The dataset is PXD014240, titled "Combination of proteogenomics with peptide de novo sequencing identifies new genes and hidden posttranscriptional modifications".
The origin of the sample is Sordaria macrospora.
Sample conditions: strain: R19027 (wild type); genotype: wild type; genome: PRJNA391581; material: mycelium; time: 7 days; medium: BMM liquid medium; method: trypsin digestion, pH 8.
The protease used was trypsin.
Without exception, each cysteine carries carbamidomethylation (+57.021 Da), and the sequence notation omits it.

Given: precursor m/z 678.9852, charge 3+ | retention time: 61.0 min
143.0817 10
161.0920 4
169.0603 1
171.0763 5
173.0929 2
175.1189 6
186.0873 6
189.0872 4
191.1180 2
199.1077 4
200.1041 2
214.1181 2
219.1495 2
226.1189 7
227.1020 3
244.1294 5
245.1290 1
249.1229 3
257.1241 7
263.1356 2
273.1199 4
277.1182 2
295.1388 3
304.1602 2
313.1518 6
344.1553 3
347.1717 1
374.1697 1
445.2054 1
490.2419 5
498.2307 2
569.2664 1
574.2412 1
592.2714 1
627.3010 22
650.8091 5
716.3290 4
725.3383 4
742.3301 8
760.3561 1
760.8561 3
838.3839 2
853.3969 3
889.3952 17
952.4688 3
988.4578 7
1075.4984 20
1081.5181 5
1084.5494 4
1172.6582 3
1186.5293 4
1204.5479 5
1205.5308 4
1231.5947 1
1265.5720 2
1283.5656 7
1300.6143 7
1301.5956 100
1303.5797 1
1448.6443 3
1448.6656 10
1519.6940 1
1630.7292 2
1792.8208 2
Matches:
  AATSGQAFPQ[+0.9840]SVFDHWER (0.95)
Chemical formula: C91H127N25O29
Calculated monoisotopic mass: 2033.9232 Da
Bonds covered: 14 of 17
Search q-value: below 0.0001
Protein match: Elongation factor 2 (SMACR_00852, A0A8S9A7J5)
Position in protein: 787-804
Peak annotations:
175.12	y1
304.16	y2
490.24	y3
627.30	y4
742.33	y5
889.40	y6
445.21	y6++
988.46	y7
1075.50	y8
1204.55	y9
1301.60	y10
1448.67	y11
1519.69	y12
760.36	y12++
143.08	b2
244.13	b3
1186.53	y9-H2O
1283.57	y10-H2O
1630.73	y13-NH3
226.12	b3-H2O
313.15	b4-H2O
498.23	b6-H2O
569.27	b7-H2O
716.33	b8-H2O
161.09	int. TS-CO
171.08	int. TS-H2O
173.09	int. AT
186.09	int. GQ
189.09	int. TS
199.11	int. PQ[+0.9840]-CO
200.10	int. QA
227.10	int. PQ[+0.9840]
245.13	int. FP
257.12	int. GQA
273.12	int. SGQ
344.16	int. SGQA
347.17	int. QAF
374.17	int. FPQ[+0.9840]